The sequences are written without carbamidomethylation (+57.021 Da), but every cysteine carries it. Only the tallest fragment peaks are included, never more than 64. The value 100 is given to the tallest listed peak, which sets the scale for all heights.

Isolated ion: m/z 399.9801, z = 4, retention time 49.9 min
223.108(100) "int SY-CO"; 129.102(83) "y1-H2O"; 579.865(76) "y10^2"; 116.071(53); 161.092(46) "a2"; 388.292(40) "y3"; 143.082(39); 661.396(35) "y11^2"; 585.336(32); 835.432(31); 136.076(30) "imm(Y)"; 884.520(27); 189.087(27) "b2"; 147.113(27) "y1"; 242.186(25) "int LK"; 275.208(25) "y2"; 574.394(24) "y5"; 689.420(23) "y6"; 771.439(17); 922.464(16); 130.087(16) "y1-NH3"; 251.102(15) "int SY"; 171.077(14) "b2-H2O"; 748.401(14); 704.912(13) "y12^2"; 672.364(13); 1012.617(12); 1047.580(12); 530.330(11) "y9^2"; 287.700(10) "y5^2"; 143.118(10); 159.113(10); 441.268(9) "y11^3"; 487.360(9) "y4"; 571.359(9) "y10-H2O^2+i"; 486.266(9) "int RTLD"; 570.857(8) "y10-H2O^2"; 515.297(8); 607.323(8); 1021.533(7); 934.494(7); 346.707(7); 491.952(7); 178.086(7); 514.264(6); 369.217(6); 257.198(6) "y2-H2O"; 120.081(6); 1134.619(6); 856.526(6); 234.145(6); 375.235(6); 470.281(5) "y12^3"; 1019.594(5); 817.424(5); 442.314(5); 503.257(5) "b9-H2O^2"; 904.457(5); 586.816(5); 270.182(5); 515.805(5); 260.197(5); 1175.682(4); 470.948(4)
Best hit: STSYVRTLDSVLKK [99%]
Chemical formula: C70H121N19O23
Calculated monoisotopic mass: 1595.8883 Da
Organism: Homo sapiens
Observed mass: 1595.891 Da
Stretches of unproven order: S1-T2, R6-L8

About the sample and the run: The sample comes from Homo sapiens. Recorded for this sample: strain: U2OS; treatment: hydroxyurea; time: 24 h; extract: His10-SUMO-2 conjugate purification (denaturing). Digestion was done with trypsin. Ion dissociation was performed by HCD.